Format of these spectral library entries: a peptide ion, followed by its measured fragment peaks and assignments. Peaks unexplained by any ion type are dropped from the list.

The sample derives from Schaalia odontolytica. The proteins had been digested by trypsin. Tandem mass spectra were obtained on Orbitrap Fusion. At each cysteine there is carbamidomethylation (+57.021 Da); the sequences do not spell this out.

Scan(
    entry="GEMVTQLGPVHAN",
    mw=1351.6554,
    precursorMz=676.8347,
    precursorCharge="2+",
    msms=[(159.076, 63, "a2"), (187.071, 196, "b2"), (201.123, 92, "int VT"), (203.119, 46, "int MV-CO"), (209.103, 63, "int HA"), (231.116, 47, "int MV"), (318.111, 356, "b3"), (323.145, 35, "y3-H2O"), (332.164, 41, "int MVT"), (341.155, 275, "y3"), (389.187, 45, "a4"), (391.207, 93, "int GPVH"), (405.225, 31, "int PVHA"), (417.180, 74, "b4"), (518.232, 31, "b5"), (537.278, 282, "y5"), (577.278, 33, "y6-NH3"), (594.299, 922, "y6"), (628.275, 37, "b6-H2O"), (690.357, 53, "y7-NH3"), (707.384, 509, "y7"), (741.357, 49, "b7-H2O"), (759.373, 43, "b7"), (818.420, 297, "y8-NH3"), (835.438, 106, "y8"), (919.470, 87, "y9-NH3"), (936.489, 999, "y9"), (1035.554, 265, "y10"), (1166.614, 54, "y11")]
)
Match confidence: very strong, 99%

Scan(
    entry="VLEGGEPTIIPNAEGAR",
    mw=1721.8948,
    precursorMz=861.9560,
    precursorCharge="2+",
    msms=[(185.165, 36, "a2"), (187.070, 16, "int EG"), (213.160, 34, "b2"), (243.134, 29, "int LE"), (244.091, 11, "int EGG"), (300.155, 13, "int LEG"), (303.178, 22, "y3"), (312.191, 19, "int PTI"), (342.202, 35, "b3"), (373.134, 22, "int EGGE"), (425.275, 16, "int PTII"), (428.253, 10, "a5"), (456.243, 13, "b5"), (557.294, 32, "a6"), (567.275, 13, "b6-H2O"), (585.289, 51, "b6"), (697.324, 12, "y7-NH3"), (714.352, 412, "y7"), (765.376, 11, "b8-H2O"), (827.437, 183, "y8"), (878.462, 16, "b9-H2O"), (896.471, 16, "b9"), (940.519, 58, "y9"), (1009.563, 11, "b10"), (1041.569, 56, "y10"), (1121.588, 17, "y11-NH3"), (1138.620, 999, "y11"), (1267.664, 31, "y12"), (1324.685, 34, "y13"), (1381.706, 59, "y14"), (1510.746, 28, "y15")]
)
Match confidence: very strong, 99%